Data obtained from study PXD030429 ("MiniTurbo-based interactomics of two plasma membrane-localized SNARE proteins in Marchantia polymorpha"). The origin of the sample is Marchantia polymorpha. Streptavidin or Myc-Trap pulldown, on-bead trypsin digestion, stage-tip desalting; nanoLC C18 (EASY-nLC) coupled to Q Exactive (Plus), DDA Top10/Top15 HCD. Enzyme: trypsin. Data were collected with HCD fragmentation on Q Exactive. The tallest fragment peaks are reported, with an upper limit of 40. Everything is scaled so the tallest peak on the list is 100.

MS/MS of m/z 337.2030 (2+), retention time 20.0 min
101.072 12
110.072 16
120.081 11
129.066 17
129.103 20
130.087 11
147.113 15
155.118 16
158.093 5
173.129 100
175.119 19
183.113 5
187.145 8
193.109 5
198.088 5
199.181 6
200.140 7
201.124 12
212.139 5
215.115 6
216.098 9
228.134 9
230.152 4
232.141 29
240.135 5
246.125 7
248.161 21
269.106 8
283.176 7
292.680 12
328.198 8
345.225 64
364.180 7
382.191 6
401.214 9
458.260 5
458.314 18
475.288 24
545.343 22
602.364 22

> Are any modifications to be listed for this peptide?
No, there is none to report.

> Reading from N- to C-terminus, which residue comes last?
Arginine [R].

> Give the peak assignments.
mz,ion
101.07,a2
129.07,b2
158.09,y1-NH3
173.13,int(SL-CO)
175.12,y1
183.11,int(SL-H2O)
198.09,b3-H2O
201.12,int(SL)
215.12,y2-NH3
216.10,b3
232.14,y2
292.68,y6-H2O++
328.20,precursor-H2O++
345.23,y3
458.31,y4
545.34,y5
602.36,y6

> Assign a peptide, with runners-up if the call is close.
AGSLIGR
Conf.: 0.99

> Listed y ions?
y1, y2, y3, y4, y5 and y6.